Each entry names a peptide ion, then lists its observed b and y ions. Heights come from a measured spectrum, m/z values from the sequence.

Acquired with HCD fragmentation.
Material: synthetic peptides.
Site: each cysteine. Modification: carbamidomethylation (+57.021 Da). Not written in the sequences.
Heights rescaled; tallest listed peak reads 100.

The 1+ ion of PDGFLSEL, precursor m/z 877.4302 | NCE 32
213.09;27 [b2]
270.11;66 [b3]
348.18;6 [y3]
417.18;100 [b4]
461.26;3 [y4]
530.26;30 [b5]
617.29;15 [b6]
746.34;12 [b7]

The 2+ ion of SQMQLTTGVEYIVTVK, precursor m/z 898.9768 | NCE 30
147.11;12 [y1]
216.10;100 [b2]
246.18;7 [y2]
347.14;28 [b3]
347.23;25 [y3]
446.30;21 [y4]
475.20;17 [b4]
559.38;9 [y5]
588.28;15 [b5]
722.44;10 [y6]
851.49;15 [y7]
950.56;9 [y8]
1007.58;39 [y9]
1108.62;35 [y10]
1209.67;59 [y11]
1322.76;33 [y12]
1450.82;8 [y13]
1581.86;4 [y14]

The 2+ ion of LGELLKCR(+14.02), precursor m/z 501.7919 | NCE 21
171.11;16 [b2]
189.13;32 [y1]
300.16;69 [b3]
349.17;31 [y2]
352.22;26 [y5^2]
407.73;11 [b7^2]
413.24;58 [b4]
416.74;59 [y6^2]
445.25;96 [y7^2]
477.26;100 [y3]
526.32;27 [b5]
590.34;85 [y4]
703.43;44 [y5]
832.47;12 [y6]

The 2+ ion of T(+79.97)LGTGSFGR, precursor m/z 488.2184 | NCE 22
175.12;1 [y1]
232.14;4 [y2]
295.11;20 [b2]
341.17;3 [y7^2]
352.13;2 [b3]
379.21;5 [y3]
397.71;21 [y8^2]
466.24;16 [y4]
523.26;32 [y5]
624.31;65 [y6]
681.33;100 [y7]
794.42;31 [y8]

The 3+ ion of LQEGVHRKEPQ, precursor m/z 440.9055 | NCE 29
147.08;7 [y1]
242.15;17 [b2]
244.13;47 [y2]
371.19;1 [b3]
397.72;8 [y6^2]
447.25;2 [y7^2]
475.76;28 [y8^2]
501.27;2 [y4]
539.29;2 [b9^2]
540.28;100 [y9^2]
604.31;57 [y10^2]
657.37;4 [y5]
794.43;6 [y6]
950.52;2 [y8]

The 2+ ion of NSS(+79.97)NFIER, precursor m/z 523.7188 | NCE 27
175.12;49 [y1]
202.08;36 [b2]
304.16;72 [y2]
417.25;75 [y3]
564.31;48 [y4]
630.19;7 [b5]
678.36;100 [y5]
845.36;66 [y6]
932.39;12 [y7]

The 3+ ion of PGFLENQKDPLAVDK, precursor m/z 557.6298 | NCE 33
147.11;40 [y1]
155.08;58 [b2]
262.14;75 [y2]
302.15;51 [b3]
321.69;16 [y6^2]
361.21;31 [y3]
379.21;2 [y7^2]
415.23;22 [b4]
432.25;36 [y4]
443.26;6 [y8^2]
515.25;38 [b9^2]
544.28;25 [b5]
563.78;8 [b10^2]
564.31;13 [y10^2]
620.32;10 [b11^2]
628.83;13 [y11^2]
642.38;100 [y6]
655.84;11 [b12^2]
658.32;8 [b6]
685.37;20 [y12^2]
705.37;2 [b13^2]
757.41;35 [y7]
758.90;16 [y13^2]
762.89;2 [b14^2]
786.38;7 [b7]
787.41;50 [y14^2]
885.50;15 [y8]
914.47;4 [b8]
1013.56;3 [y9]
1029.50;6 [b9]
1127.61;5 [y10]
1239.64;2 [b11]
1256.65;4 [y11]